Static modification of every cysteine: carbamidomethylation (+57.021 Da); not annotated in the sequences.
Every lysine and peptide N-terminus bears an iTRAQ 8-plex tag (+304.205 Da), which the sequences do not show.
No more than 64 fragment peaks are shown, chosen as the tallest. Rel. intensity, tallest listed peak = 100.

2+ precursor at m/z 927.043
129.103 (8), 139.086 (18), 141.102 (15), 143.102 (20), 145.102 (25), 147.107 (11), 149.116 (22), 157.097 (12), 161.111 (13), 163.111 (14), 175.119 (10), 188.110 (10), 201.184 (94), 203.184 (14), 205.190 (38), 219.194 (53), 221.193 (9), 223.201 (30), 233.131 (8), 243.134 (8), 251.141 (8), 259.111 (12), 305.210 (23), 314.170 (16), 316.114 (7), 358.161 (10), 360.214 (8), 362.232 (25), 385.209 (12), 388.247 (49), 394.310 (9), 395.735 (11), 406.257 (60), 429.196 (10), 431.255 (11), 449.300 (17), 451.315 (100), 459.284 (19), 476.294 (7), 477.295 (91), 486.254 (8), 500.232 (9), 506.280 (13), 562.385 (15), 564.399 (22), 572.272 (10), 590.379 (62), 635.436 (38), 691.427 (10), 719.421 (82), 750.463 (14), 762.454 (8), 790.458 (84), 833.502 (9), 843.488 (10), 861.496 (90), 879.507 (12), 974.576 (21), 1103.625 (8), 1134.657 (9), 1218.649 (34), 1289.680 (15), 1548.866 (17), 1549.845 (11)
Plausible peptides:
1. TALEAAIEDAIK - 99%
PTMs: only the fixed ones; Elemental formula: C68[13C]14H141N19[15N]2O26; Protein match: Protein heat shock protein Hsp70 (HSP70A, B7FQ84); Location: 570-581; Species: Phaeodactylum tricornutum; Observed mass: 1852.071 Da
Annotated peaks: 451.315 [y(1)] | 564.399 [y(2)] | 635.436 [y(3)] | 750.463 [y(4)] | 879.507 [y(5)] | 1134.657 [y(8)] | 406.257 [b(1)] | 477.295 [b(2)] | 590.379 [b(3)] | 719.421 [b(4)] | 790.458 [b(5)] | 861.496 [b(6)] | 974.576 [b(7)] | 1103.625 [b(8)] | 1218.649 [b(9)] | 1289.680 [b(10)] | 459.284 [b(2)-H2O] | 843.488 [b(6)-H2O] | 449.300 [a(2)] | 562.385 [a(3)] | 691.427 [a(4)] | 833.502 [a(6)] | 243.134 [internal-LE] | 314.170 [internal-ALE] | 316.114 [internal-EDA] | 358.161 [internal-IED] | 385.209 [internal-ALEA] | 429.196 [internal-AIED] | 305.210 [intact tag]

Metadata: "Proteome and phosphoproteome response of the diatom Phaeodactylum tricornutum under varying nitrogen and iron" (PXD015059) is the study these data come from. The sample originates from Phaeodactylum tricornutum. Sample conditions: material: cells. The sample was digested using trypsin. The peptides were measured on LTQ Orbitrap Velos.